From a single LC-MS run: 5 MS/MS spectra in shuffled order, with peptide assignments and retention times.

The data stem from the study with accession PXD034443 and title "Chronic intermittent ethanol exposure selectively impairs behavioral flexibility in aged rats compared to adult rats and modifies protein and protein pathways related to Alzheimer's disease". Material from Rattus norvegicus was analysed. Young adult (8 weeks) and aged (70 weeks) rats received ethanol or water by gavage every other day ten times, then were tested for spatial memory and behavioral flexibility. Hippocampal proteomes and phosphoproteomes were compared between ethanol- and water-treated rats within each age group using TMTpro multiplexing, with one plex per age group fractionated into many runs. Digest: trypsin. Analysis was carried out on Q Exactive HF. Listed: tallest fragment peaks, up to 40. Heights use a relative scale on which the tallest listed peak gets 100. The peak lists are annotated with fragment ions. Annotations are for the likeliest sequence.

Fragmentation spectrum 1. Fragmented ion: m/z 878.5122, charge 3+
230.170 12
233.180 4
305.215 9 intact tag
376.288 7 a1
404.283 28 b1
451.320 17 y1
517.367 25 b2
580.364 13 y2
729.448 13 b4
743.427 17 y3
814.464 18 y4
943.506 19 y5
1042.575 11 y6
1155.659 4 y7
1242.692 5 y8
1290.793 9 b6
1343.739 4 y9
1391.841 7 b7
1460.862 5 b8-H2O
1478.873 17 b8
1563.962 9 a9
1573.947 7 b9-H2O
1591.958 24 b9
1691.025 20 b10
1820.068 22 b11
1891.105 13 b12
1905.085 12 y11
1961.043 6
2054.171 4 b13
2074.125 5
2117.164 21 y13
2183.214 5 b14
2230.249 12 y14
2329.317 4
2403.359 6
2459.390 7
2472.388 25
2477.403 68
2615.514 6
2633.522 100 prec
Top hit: (+304.21)-VLPDK(+304.21)ETSLVEAYEK(+304.21)
Reliability: 99%
RT: 83.7 min

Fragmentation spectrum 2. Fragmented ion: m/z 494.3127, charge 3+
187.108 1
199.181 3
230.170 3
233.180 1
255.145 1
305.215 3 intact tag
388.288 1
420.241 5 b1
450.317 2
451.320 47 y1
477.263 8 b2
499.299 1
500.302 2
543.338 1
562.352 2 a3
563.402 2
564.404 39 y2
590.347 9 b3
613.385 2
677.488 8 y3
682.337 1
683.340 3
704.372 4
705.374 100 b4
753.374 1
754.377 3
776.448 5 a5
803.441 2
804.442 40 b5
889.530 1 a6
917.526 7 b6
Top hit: (+304.21)-N(+0.98)GLDVLLK(+304.21)
Reliability: 99%
RT: 92.5 min

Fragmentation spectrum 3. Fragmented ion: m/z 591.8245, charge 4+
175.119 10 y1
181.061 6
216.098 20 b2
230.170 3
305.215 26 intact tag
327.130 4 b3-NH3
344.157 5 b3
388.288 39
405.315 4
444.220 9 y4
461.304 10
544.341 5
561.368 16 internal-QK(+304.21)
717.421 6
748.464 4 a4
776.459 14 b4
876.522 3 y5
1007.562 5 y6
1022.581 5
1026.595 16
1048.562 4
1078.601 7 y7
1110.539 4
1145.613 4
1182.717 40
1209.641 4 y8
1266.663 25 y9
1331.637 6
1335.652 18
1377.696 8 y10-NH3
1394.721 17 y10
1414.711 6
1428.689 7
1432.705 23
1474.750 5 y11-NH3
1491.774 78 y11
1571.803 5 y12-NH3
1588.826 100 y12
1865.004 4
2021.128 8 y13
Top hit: SQQK(+304.21)PPQGMAMK(+304.21)PGDR
Reliability: 99%
RT: 37.0 min

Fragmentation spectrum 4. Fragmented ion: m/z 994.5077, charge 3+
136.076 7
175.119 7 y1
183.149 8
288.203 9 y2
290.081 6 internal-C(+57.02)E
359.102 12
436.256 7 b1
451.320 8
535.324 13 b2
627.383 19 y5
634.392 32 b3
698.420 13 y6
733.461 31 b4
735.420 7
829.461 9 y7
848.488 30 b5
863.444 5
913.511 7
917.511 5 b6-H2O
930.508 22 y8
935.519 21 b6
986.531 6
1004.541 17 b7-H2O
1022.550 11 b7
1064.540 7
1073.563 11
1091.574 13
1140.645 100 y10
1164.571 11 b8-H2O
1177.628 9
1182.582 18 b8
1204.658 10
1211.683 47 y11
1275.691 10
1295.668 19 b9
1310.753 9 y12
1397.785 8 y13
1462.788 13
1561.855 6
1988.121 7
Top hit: (+304.21)-MVVVDSSC(+57.02)LC(+57.02)ESVAPITMAPIEIR
Reliability: 99%
RT: 105.9 min

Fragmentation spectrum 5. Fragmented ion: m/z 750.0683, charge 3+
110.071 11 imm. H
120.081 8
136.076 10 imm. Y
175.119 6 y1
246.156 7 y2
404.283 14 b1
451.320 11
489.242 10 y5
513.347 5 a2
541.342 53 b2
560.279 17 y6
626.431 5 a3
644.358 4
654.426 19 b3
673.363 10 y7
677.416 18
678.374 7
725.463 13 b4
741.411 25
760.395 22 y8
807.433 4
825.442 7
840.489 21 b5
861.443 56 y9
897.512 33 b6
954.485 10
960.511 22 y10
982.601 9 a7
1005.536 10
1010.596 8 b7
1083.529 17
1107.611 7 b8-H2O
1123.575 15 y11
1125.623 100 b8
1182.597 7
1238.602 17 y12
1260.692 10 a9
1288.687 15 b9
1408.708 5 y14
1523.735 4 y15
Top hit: (+304.21)-VHIADGLDYVTSLAGGEAR
Reliability: 99%
RT: 91.1 min